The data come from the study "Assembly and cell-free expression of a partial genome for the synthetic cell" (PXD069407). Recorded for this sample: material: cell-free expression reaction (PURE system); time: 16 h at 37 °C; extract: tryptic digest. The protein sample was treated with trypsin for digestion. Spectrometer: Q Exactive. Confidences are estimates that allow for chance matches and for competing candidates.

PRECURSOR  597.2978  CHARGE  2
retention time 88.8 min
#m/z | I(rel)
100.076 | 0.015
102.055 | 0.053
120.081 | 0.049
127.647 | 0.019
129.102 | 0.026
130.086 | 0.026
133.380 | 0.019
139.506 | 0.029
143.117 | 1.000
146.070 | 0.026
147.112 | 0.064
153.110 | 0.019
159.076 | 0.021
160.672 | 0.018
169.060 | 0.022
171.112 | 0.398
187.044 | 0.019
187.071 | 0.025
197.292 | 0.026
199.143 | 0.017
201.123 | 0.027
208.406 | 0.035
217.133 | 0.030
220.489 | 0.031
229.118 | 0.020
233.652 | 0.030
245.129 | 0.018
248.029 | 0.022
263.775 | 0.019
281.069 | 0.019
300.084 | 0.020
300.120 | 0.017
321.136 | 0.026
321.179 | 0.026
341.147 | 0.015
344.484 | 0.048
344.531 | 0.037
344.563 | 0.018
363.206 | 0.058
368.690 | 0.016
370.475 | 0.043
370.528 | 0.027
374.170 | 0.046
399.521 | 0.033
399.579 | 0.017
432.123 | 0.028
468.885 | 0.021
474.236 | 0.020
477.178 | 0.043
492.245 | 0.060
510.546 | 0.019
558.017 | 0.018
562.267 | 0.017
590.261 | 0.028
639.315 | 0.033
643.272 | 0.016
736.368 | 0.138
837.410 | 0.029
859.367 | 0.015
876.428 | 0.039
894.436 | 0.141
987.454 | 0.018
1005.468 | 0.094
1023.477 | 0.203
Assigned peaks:
147.112  y1 +K
363.206  y3 +CL
492.245  y4 +E
639.315  y5 +F
736.368  y6 +P
368.690  y6++
837.410  y7 +T
894.436  y8 +G
1023.477  y9 +E
171.112  b2 +AV
129.102  y1-H2O
130.086  y1-NH3
474.236  y4-H2O
876.428  y8-H2O
1005.468  y9-H2O
143.117  a2
159.076  internal-GT
169.060  internal-EG-H2O
187.071  internal-EG
201.123  internal-VE-CO
217.133  internal-PF-CO
229.118  internal-VE
245.129  internal-PF
374.170  internal-PFE
477.178  internal-PFEC
590.261  internal-PFECL
102.055  Imm-E
120.081  Imm-F
Proposed sequence: AVEGTPFECLK [99%]
Calculated monoisotopic mass: 1192.5798 Da | Error: +1.0 ppm | Cleavages seen: 8 of 10 | From protein: Large ribosomal subunit protein uL10 (rplJ, P0A7J5) | Position in protein: 63-73